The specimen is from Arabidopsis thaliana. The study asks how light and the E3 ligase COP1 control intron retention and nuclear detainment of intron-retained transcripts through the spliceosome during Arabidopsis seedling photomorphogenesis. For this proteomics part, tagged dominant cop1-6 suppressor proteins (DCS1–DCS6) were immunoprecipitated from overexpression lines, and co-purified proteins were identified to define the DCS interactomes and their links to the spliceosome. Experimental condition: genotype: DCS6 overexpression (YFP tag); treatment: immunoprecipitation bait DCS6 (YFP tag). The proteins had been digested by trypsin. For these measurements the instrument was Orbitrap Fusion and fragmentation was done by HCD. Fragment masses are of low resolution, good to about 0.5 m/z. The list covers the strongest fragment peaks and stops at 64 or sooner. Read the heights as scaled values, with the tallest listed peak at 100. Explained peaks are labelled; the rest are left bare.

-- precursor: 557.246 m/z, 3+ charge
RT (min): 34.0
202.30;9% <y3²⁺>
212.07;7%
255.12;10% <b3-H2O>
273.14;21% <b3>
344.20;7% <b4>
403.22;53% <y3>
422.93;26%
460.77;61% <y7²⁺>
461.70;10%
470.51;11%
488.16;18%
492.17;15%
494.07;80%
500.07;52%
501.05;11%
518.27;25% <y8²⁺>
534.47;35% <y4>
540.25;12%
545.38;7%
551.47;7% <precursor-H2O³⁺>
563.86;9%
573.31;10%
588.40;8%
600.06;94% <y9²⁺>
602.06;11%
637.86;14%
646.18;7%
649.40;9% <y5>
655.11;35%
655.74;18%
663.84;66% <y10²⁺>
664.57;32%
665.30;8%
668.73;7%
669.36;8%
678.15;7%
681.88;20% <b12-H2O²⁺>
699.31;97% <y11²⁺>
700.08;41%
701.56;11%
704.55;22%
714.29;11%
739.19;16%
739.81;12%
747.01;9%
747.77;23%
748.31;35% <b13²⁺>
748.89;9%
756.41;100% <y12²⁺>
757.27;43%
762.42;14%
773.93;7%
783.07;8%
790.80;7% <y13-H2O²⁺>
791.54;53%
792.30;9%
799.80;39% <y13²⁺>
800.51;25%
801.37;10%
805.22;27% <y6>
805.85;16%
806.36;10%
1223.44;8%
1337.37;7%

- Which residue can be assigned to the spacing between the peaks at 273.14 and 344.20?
  They sit 71.06 apart, and that matches alanine (A) (residue mass 71.04).

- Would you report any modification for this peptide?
  No, there is none to report.

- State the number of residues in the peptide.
  Residues: 14.

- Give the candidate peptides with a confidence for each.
  #1 ASNAQYDDRDMLDR	confident

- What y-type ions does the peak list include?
  y3, y4, y5, y6, y7, y8, y9, y10, y11, y12 and y13.

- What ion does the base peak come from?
  The annotation at m/z 756.41 is y12²⁺, which stands for the last 12 residues (NAQYDDRDMLDR), charge 2+.

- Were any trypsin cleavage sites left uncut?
  It contains 1, located after R9.

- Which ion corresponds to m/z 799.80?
  m/z 799.80 = y13²⁺; the last 13 residues (SNAQYDDRDMLDR), charge 2+.